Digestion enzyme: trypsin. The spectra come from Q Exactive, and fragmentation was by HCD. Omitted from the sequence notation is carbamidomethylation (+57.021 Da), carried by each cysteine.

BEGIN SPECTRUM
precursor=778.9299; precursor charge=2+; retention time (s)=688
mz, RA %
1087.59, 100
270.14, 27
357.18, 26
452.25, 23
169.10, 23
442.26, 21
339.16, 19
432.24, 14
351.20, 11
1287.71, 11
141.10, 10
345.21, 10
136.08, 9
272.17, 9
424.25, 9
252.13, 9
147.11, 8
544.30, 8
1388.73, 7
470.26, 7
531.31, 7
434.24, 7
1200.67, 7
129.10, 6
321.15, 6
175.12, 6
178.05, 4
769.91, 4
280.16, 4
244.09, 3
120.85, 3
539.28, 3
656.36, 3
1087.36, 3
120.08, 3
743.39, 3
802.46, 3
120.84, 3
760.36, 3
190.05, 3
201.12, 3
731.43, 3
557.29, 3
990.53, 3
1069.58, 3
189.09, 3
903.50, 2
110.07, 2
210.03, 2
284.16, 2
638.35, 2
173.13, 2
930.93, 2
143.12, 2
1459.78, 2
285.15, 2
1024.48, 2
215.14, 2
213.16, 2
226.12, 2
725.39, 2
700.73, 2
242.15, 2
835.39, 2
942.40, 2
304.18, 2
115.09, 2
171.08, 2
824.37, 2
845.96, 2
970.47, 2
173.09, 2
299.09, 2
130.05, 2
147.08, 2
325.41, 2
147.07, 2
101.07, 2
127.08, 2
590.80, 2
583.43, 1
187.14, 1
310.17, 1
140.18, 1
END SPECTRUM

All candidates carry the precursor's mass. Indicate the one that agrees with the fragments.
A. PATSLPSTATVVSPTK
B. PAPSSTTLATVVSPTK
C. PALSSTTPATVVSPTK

Best fit: A
For the b and y ions, the match counts are 17 for A, 8 for B and 10 for C.

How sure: 0.99
Ion assignments:
| m/z | ion |
|---|---|
| 129.10 | y(1)-H2O |
| 141.10 | a(2) |
| 147.11 | y(1) |
| 169.10 | b(2) |
| 171.08 | int TS-H2O |
| 173.09 | int AT |
| 173.13 | int SL-CO |
| 189.09 | int TS |
| 201.12 | int SL |
| 242.15 | a(3) |
| 252.13 | b(3)-H2O |
| 270.14 | b(3) |
| 339.16 | b(4)-H2O |
| 345.21 | y(3) |
| 357.18 | b(4) |
| 432.24 | y(4) |
| 442.26 | a(5) |
| 452.25 | b(5)-H2O |
| 470.26 | b(5) |
| 531.31 | y(5) |
| 544.30 | y(11)^2 |
| 557.29 | int PSTATV |
| 731.43 | y(7) |
| 769.91 | prec-H2O^2 |
| 802.46 | y(8) |
| 903.50 | y(9) |
| 990.53 | y(10) |
| 1069.58 | y(11)-H2O |
| 1087.59 | y(11) |
| 1200.67 | y(12) |
| 1287.71 | y(13) |
| 1388.73 | y(14) |
| 1459.78 | y(15) |